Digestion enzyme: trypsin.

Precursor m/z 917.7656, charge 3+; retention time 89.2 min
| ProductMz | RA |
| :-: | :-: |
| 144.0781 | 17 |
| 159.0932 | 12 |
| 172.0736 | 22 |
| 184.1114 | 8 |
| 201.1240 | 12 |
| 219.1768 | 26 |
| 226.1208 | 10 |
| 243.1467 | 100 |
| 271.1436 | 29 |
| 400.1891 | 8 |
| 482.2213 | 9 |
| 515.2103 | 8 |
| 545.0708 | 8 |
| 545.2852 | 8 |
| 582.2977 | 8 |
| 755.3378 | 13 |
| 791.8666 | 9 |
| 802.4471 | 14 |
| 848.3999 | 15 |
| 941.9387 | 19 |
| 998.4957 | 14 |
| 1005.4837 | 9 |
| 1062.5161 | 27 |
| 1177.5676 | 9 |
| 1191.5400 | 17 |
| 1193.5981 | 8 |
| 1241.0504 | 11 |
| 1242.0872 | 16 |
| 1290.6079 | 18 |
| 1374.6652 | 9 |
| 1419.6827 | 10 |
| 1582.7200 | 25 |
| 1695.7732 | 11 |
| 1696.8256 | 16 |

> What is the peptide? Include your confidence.
(cam)-NVEDIELWLYEVEGHLASDDYGK
Confidence in the match: 0.90

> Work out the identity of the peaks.
144.0781 a(1), 159.0932 imm W, 172.0736 b(1), 243.1467 a(2), 271.1436 b(2), 400.1891 b(3), 482.2213 y(4), 515.2103 b(4), 755.3378 y(7), 791.8666 y(14)++, 848.3999 y(15)++, 1005.4837 y(9), 1062.5161 y(18)++, 1191.5400 y(11), 1290.6079 y(12), 1419.6827 y(13), 1582.7200 y(14), 1695.7732 y(15)

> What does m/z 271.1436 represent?
Peak at m/z 271.1436, assigned b(2): the first 2 residues (NV), charge 1+.

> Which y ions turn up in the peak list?
y4, y7, y9, y11, y12, y13, y14, y15 and y18.